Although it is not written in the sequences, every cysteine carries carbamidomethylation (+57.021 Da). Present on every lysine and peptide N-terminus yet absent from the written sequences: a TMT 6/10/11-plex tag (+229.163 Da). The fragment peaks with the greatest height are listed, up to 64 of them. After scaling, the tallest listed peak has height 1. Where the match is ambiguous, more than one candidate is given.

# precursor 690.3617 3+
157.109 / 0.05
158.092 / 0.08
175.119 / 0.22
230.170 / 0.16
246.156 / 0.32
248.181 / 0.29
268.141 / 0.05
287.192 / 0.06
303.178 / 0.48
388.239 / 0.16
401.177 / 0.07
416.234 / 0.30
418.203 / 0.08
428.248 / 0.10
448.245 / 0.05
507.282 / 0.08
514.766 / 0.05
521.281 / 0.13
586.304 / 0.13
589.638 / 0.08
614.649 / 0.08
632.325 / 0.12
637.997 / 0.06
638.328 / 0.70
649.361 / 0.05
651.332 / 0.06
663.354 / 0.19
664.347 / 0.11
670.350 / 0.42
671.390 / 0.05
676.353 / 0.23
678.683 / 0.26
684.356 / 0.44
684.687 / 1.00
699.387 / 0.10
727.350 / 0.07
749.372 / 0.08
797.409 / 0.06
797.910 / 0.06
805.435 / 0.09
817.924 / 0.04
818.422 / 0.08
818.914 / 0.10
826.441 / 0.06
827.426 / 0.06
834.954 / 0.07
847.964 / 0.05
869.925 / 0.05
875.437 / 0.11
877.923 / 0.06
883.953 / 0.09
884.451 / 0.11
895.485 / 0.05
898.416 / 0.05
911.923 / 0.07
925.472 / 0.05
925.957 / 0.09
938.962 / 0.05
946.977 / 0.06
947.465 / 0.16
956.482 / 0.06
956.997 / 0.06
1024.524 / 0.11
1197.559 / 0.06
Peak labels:
175.119,y1
246.156,y2
303.178,y3
418.203,y4
514.766,y10^2
827.426,y16^2
287.192,b1
416.234,b2
586.304,b4
699.387,b5
428.248,b6^2
521.281,b8^2
663.354,b11^2
826.441,b14^2
883.953,b15^2
157.109,y1-H2O
158.092,y1-NH3
401.177,y4-NH3
727.350,y7-NH3
898.416,y9-NH3
1197.559,y12-NH3
818.422,y16-H2O^2
818.914,y16-NH3^2
895.485,b7-NH3
448.245,b7-NH3^2
1024.524,b8-NH3
817.924,b14-NH3^2
875.437,b15-NH3^2
388.239,a2
671.390,a5
684.356,precursor-H2O^3
684.687,precursor-NH3^3
230.170,intact tag
884.451,b15^2 iso1
ID: GEP(ox)GLRGEIGNP(ox)GRDGAR (fair)

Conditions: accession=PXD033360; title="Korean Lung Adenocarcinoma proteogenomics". In terms of species, the sample is from Homo sapiens. Sample details: material: lung tissue; clinical group: never-smoker lung adenocarcinoma without EGFR or ALK alteration; extract: tryptic peptides, high-pH reversed-phase fraction, global proteome; fraction: 16. Peptides were generated by digestion with trypsin. The measurements used Q Exactive as the mass spectrometer and HCD for fragmentation.